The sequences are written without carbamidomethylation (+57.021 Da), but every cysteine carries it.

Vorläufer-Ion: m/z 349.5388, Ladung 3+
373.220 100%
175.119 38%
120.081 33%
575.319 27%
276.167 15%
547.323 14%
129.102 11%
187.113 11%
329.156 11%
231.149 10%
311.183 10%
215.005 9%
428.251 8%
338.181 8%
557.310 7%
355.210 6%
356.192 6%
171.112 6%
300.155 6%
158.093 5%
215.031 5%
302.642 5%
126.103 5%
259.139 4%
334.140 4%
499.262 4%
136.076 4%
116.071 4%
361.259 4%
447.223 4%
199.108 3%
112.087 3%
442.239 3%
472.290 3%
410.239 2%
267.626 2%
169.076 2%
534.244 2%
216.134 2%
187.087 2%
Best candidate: KLGEFVPTR (99%)
Elemental formula: C48H79N13O13
Monoisotopic mass: 1045.5920 Da
Explained intensity: 75%
Measured neutral mass: 1045.595 Da
Order not shown by the fragments: K1-E4
Matched peaks:
ion	m/z
immonium R-NH3	112.087
immonium F	120.081
y1-NH3	158.093
int. LG	171.112
y1	175.119
y3^2	187.113
int. PT	199.108
y2-NH3	259.139
y2	276.167
int. LGE	300.155
int. GEF	334.140
y3-H2O	355.210
y3-NH3	356.192
y3	373.220
b4-H2O	410.239
b4	428.251
int. LGEF	447.223
y4	472.290
a5	547.323
b5-H2O	557.310
b5	575.319

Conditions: The sample material stems from Brachypodium distachyon. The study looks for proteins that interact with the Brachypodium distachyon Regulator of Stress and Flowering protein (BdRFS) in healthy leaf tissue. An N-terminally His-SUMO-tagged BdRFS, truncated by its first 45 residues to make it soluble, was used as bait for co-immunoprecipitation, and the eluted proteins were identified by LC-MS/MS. The sample: material: leaf; health: healthy; extract: co-immunoprecipitation eluate, in-gel trypsin digest. The protease here was trypsin. Spectra were recorded on Q Exactive HF using HCD fragmentation.